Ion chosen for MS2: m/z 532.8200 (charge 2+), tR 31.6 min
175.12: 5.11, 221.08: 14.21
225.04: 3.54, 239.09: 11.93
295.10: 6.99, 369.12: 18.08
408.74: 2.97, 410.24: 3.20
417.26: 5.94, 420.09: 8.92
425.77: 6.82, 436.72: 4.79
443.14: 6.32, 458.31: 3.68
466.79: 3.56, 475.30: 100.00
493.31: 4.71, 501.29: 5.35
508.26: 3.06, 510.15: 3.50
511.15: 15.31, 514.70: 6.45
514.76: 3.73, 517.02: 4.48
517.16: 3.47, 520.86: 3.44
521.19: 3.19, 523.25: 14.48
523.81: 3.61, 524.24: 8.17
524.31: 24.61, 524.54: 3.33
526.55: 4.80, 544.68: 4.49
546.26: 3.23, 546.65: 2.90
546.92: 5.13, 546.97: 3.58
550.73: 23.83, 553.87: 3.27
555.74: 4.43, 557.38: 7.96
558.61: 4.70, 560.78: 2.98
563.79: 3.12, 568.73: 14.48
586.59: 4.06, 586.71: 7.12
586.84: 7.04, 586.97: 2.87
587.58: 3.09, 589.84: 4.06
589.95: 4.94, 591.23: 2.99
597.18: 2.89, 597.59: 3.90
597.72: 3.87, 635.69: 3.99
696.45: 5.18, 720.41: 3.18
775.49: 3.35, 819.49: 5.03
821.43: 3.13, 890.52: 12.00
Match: DVHRVLVAR (0.99)
Elemental formula: C46H81N17O12; Error: +0.4 ppm; Organism: Homo sapiens; Neutral mass: 1063.625 Da; Residues whose order the peaks leave open: H3-R4
Peak labels:
y1	175.12
b7^2	410.24
y7-NH3^2	417.26
y7^2	425.77
y4	458.31
y8-NH3^2	466.79
y8^2	475.30
b4	508.26
p-H2O^2	523.81
p-NH3^2	524.31
y5	557.38
y6-NH3	696.45
b6	720.41
b7	819.49
b8	890.52

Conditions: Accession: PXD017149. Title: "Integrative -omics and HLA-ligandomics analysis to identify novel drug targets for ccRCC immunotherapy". This one is from Homo sapiens. Recorded for this sample: material: tumor tissue; clinical group: clear cell renal cell carcinoma; extract: HLA class I peptides (W6/32 immunoprecipitation). Keep in mind that nobody digested this sample with a protease before measuring it. Peptides were fragmented with CID and the spectra were recorded on LTQ Orbitrap.